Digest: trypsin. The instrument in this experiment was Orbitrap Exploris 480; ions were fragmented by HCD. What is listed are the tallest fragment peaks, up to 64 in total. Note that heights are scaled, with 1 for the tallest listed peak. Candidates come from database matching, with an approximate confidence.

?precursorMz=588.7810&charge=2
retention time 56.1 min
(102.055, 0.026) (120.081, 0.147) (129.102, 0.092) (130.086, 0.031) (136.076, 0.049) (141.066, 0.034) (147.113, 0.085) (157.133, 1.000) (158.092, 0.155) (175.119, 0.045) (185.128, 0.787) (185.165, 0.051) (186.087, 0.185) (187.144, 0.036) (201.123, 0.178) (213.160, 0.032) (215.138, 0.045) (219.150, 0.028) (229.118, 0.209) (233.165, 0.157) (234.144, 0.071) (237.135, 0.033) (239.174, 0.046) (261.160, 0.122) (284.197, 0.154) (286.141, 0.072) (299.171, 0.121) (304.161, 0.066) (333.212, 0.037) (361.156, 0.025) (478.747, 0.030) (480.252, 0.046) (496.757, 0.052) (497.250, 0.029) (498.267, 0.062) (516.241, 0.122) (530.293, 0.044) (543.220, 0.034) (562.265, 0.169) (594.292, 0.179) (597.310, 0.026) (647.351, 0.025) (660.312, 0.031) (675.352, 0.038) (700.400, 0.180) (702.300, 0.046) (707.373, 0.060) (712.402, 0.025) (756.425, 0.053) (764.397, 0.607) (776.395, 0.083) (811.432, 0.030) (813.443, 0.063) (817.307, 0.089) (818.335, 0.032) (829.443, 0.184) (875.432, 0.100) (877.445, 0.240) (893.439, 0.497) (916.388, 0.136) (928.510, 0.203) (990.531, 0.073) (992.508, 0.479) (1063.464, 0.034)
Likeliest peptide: IFVDADPDER 90%
PTMs: none | Chemical formula: C51H77N13O19 | Theoretical neutral mass: 1175.5459 Da | Intensity explained: 11% | Bonds covered: 6 of 9 | Order taken from the database: V3-D4, A5-D6, P7-D8
Ions assigned: Imm-E = 102.055, Imm-F = 120.081, y1-NH3 = 158.092, y1 = 175.119, a2 = 233.165, b2 = 261.160, y2 = 304.161, y4 = 516.241, y6 = 702.300, y9 = 1063.464
Likely interfering peptide: AIVEGINM[Oxidation]VSK (2+), giving y1 = 147.113, b2 = 185.128, y2 = 234.144, b3 = 284.197, y3 = 333.212, y5 = 594.292, y6 = 707.373, y7 = 764.397, y8 = 893.439, y9 = 992.508